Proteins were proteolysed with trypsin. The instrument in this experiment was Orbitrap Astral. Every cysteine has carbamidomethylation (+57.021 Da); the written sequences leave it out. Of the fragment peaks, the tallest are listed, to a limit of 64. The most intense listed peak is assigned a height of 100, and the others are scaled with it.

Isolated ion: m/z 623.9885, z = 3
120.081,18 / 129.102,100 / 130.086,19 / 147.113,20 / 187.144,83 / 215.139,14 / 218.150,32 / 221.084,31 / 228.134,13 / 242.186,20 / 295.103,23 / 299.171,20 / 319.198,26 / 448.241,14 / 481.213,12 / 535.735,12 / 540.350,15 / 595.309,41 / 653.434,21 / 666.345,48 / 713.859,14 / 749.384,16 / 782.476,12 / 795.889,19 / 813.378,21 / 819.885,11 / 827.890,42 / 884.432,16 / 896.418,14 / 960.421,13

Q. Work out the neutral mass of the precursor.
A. The calculation (m/z − 1.00728) × 3 returns 1868.944 Da.

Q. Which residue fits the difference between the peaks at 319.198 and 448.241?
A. For a gap of 129.043, the match is glutamate (E), with residue mass 129.043.

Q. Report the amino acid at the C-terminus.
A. Lysine, i.e. K.

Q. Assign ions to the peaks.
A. 129.10 (y1-H2O), 666.35 (y6), 595.31 (y5), 218.15 (y2), 319.20 (y3), 653.43 (b6), 813.38 (y7), 299.17 (int. LNA), 242.19 (b2), 147.11 (y1), 130.09 (y1-NH3), 120.08 (immonium F), 749.38 (y7-CH4SO), 540.35 (b5), 448.24 (y4), 896.42 (y8-CH4SO), 960.42 (y8), 228.13 (int. LN), 535.74 (y9-H2O++), 782.48 (b7)

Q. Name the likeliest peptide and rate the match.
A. {"LKLNAIEQM[+15.9949]M[+15.9949]AFETAK": "99%"}

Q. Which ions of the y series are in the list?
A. y1, y2, y3, y4, y5, y6, y7 and y8.

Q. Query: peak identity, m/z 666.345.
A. Identity of m/z 666.345: y6 - the last 6 residues (AFETAK), charge 1+.

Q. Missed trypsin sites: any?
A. 1, located after K2.

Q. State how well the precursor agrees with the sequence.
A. That is an error of +3.2 ppm, since the calculated m/z is 623.9865.